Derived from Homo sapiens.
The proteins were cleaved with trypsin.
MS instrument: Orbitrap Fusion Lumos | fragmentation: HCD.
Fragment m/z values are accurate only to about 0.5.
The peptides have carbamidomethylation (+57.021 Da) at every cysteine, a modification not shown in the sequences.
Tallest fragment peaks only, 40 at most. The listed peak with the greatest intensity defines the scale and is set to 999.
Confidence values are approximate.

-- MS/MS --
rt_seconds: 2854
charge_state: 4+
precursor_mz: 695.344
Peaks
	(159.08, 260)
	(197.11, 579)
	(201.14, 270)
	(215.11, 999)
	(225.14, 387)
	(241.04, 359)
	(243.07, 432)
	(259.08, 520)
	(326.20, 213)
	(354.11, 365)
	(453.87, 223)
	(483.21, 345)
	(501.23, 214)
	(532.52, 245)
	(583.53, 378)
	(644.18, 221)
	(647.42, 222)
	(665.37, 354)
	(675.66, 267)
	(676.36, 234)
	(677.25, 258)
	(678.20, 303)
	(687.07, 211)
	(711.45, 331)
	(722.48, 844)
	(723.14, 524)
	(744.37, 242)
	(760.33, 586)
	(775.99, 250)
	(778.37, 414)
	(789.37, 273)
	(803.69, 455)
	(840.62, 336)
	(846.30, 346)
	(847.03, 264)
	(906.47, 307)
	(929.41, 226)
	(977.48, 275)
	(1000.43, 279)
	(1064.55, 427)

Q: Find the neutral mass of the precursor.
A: 2777.347 Da, found by subtracting 1.00728 from the m/z and multiplying the difference by 4.

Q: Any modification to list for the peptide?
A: Yes. Reportable: oxidation on M22.

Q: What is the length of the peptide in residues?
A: 25 amino acid residues.

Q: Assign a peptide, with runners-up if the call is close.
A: ELEEISERLEEAGGATSAQIEM[+15.9949]NKK (confidence 0.99)

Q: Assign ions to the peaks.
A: y5 665.37; y6 778.37; y7 906.47; y7++ 453.87; y8 977.48; y9 1064.55; y10++ 583.53; y12++ 647.42; y13++ 675.66; y14++ 711.45; y15++ 775.99; y16++ 840.62; y20+++ 722.48; y21+++ 760.33; y23+++ 846.30; b2 243.07; b4 501.23; b2-H2O 225.14; b3-H2O 354.11; b4-H2O 483.21; a2 215.11

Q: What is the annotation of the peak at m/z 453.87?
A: The signal at m/z 453.87 corresponds to y7++, namely the last 7 residues (QIEMNKK), charge 2+.